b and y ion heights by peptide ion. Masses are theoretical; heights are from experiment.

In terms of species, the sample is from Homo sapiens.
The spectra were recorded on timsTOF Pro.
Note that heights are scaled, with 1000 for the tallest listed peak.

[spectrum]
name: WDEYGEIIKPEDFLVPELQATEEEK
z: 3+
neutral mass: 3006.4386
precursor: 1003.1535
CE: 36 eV
productMz=534.241, y=143, assignment=y_4; productMz=587.285, y=1000, assignment=y_10^2+; productMz=594.219, y=271, assignment=b_4; productMz=635.288, y=179, assignment=y_5;
productMz=636.820, y=333, assignment=y_11^2+; productMz=706.325, y=278, assignment=y_6; productMz=780.284, y=194, assignment=b_6; productMz=917.949, y=234, assignment=b_15^2+;
productMz=1001.504, y=271, assignment=y_17^2+; productMz=1006.452, y=190, assignment=b_8; productMz=1134.547, y=172, assignment=b_9; productMz=1173.563, y=311, assignment=y_10;
productMz=1302.131, y=260, assignment=b_22^2+

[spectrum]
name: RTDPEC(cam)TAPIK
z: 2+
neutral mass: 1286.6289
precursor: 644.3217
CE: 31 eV
productMz=357.250, y=1000, assignment=y_3; productMz=373.183, y=704, assignment=b_3; productMz=759.309, y=381, assignment=b_6; productMz=860.357, y=813, assignment=b_7;
productMz=931.394, y=644, assignment=b_8; productMz=1141.531, y=695, assignment=b_10

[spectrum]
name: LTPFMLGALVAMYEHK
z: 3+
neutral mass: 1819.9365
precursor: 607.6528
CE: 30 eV
productMz=389.681, y=704, assignment=y_6^2+; productMz=413.214, y=384, assignment=y_3; productMz=439.215, y=539, assignment=y_7^2+; productMz=576.278, y=417, assignment=y_4;
productMz=590.301, y=476, assignment=b_5; productMz=616.329, y=1000, assignment=y_11^2+; productMz=707.318, y=364, assignment=y_5; productMz=778.355, y=636, assignment=y_6;
productMz=803.910, y=520, assignment=y_14^2+; productMz=877.424, y=359, assignment=y_7; productMz=990.508, y=680, assignment=y_8; productMz=1118.566, y=131, assignment=y_10;
productMz=1231.650, y=121, assignment=y_11

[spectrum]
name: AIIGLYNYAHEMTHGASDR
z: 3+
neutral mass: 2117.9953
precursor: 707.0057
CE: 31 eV
productMz=298.213, y=286, assignment=b_3; productMz=321.651, y=605, assignment=y_6^2+; productMz=355.234, y=488, assignment=b_4; productMz=437.695, y=263, assignment=y_8^2+;
productMz=448.215, y=427, assignment=y_4; productMz=468.318, y=338, assignment=b_5; productMz=505.237, y=418, assignment=y_5; productMz=570.746, y=413, assignment=y_10^2+;
productMz=606.265, y=1000, assignment=y_11^2+; productMz=631.381, y=202, assignment=b_6; productMz=642.295, y=282, assignment=y_6; productMz=687.796, y=554, assignment=y_12^2+;
productMz=744.818, y=765, assignment=y_13^2+; productMz=745.424, y=305, assignment=b_7; productMz=826.350, y=418, assignment=y_14^2+; productMz=871.920, y=601, assignment=b_16^2+;
productMz=874.384, y=404, assignment=y_8; productMz=882.892, y=549, assignment=y_15^2+; productMz=908.488, y=202, assignment=b_8; productMz=911.402, y=418, assignment=y_16^2+;
productMz=967.944, y=728, assignment=y_17^2+; productMz=972.949, y=380, assignment=b_18^2+; productMz=1003.426, y=277, assignment=y_9; productMz=1140.485, y=291, assignment=y_10

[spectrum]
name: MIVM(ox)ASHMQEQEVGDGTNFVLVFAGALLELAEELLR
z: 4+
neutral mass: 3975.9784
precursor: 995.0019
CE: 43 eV
productMz=245.132, y=968, assignment=b_2; productMz=288.203, y=344, assignment=y_2; productMz=401.287, y=140, assignment=y_3; productMz=491.236, y=272, assignment=b_4;
productMz=530.330, y=740, assignment=y_4; productMz=543.314, y=528, assignment=y_9^2+; productMz=649.305, y=344, assignment=b_6; productMz=651.786, y=716, assignment=b_11^2+;
productMz=659.372, y=236, assignment=y_5; productMz=716.307, y=692, assignment=b_12^2+; productMz=730.409, y=1000, assignment=y_6; productMz=765.841, y=296, assignment=b_13^2+;
productMz=786.364, y=232, assignment=b_7; productMz=794.352, y=420, assignment=b_14^2+; productMz=843.493, y=308, assignment=y_7; productMz=851.865, y=236, assignment=b_15^2+;
productMz=880.376, y=424, assignment=b_16^2+; productMz=917.404, y=360, assignment=b_8; productMz=930.900, y=240, assignment=b_17^2+; productMz=972.536, y=248, assignment=y_8;
productMz=1061.456, y=512, assignment=b_19^2+; productMz=1085.620, y=500, assignment=y_9; productMz=1110.990, y=468, assignment=b_20^2+; productMz=1167.532, y=88, assignment=b_21^2+;
productMz=1174.505, y=316, assignment=b_10; productMz=1198.704, y=116, assignment=y_10; productMz=1217.066, y=204, assignment=b_22^2+; productMz=1269.741, y=36, assignment=y_11;
productMz=1290.600, y=36, assignment=b_23^2+; productMz=1302.564, y=92, assignment=b_11; productMz=1326.763, y=256, assignment=y_12; productMz=1354.630, y=368, assignment=b_25^2+;
productMz=1390.148, y=120, assignment=b_26^2+; productMz=1397.800, y=92, assignment=y_13; productMz=1431.607, y=180, assignment=b_12; productMz=1544.868, y=36, assignment=y_14;
productMz=1587.696, y=104, assignment=b_14